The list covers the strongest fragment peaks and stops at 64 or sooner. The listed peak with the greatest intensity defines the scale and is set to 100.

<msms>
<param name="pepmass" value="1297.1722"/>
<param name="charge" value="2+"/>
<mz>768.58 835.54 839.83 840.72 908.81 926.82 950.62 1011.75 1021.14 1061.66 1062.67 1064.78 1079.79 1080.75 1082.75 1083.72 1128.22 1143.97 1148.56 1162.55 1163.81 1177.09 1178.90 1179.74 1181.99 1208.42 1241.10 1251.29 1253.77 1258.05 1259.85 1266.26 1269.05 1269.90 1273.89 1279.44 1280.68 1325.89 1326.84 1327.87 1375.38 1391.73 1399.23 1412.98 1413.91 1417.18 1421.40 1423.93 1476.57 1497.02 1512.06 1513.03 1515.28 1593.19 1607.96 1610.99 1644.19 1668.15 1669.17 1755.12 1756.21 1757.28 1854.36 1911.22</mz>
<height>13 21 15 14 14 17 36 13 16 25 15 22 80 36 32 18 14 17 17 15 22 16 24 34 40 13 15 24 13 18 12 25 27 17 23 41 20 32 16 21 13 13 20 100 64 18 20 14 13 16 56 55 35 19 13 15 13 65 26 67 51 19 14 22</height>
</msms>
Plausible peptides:
1. AVAVLAGTGVSGVVSFVEDGEGTTVSGK (0.90)
Modifications: none
Elemental formula: C112H185N29O41
Monoisotopic mass: 2592.3283 Da
Precursor error: +0.6 ppm
Matched intensity: 59%
Cleavages seen: 11 of 27
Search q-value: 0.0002
Source protein: Superoxide dismutase [Cu-Zn] (SELMODRAFT_271798, D8RT63)
Protein positions: 6-33
Organism: Selaginella moellendorffii
Stretches of unproven order: A1-A3, V4-T8, G9-V10, D19-K28
Peak labels: b10 (839.83), b11-H2O (908.81), b11 (926.82), y10 (950.62), y11 (1079.79), y11 isotope (1080.75), b13 (1082.75), b13 isotope (1083.72), y25^2+ (1177.09), y12 (1178.90), b14 (1181.99), b15 (1269.05), b15 isotope (1269.90), y13 (1325.89), y13 isotope (1326.84), y14 (1412.98), y14 isotope (1413.91), y15 (1512.06), y15 isotope (1513.03), b17 (1515.28), y16 (1610.99), b18 (1644.19), y17 (1668.15), y17 isotope (1669.17), y18 (1755.12), y18 isotope (1756.21), y20 (1911.22)

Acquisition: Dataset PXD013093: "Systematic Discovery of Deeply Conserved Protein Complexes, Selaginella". The sample analysed here came from Selaginella moellendorffii. Experimental condition: run type: fraction series; material: green tissue; extract: native protein extract, size exclusion chromatography; fraction: SEC fraction 05. The proteins were cleaved with trypsin. Acquired on Orbitrap Fusion Lumos. Expect fragment mass errors of up to 0.5 m/z.